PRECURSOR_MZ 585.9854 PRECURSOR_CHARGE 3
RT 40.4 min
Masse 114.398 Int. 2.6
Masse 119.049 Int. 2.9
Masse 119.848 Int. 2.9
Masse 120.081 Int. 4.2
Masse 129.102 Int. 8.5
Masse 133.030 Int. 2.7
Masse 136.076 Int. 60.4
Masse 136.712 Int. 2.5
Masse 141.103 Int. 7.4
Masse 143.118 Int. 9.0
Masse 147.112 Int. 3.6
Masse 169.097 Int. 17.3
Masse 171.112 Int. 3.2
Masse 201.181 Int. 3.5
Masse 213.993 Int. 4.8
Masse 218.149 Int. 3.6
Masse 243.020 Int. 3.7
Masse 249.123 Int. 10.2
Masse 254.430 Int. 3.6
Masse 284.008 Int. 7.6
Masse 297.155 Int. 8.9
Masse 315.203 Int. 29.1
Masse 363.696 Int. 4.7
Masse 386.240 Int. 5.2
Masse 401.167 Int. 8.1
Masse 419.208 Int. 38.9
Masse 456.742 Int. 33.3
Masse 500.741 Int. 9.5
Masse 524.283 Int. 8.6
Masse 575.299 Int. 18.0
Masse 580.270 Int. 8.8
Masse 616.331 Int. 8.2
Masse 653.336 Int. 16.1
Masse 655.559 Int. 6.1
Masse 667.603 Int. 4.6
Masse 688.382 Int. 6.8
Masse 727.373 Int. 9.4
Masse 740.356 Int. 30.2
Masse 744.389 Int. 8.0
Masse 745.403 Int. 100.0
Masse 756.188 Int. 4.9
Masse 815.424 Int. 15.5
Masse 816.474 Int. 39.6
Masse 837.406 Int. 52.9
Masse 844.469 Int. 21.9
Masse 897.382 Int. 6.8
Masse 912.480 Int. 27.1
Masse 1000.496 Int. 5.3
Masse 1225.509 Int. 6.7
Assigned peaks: {"147.112": "y1", "218.149": "y2", "315.203": "y3", "386.240": "y4", "616.331": "y6", "744.389": "y7", "815.424": "y8", "912.480": "y9", "456.742": "y9^2+", "575.299": "b5", "688.382": "b6", "745.403": "b7", "844.469": "b8", "129.102": "y1-H2O", "363.696": "y7-H2O^2+", "816.474": "a8", "141.103": "int(PA-CO)", "143.118": "int(LG-CO)", "169.097": "int(PA)", "171.112": "int(LG)", "297.155": "int(PAQ)"}
Peptide call: RLSSMLGVPAQETAPAK
Est. probability: 0.99
Modified residues: none | Monoisotopic mass: 1754.9349 Da | Error: -0.3 ppm | Share of listed intensity explained: 54% | Backbone bonds with an ion: 11 of 16 | Organism: Homo sapiens | Measured neutral mass: 1754.934 Da | Residues whose order the peaks leave open: R1-M5, E12-T13

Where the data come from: Taxonomy: Homo sapiens. The fragmentation method was HCD.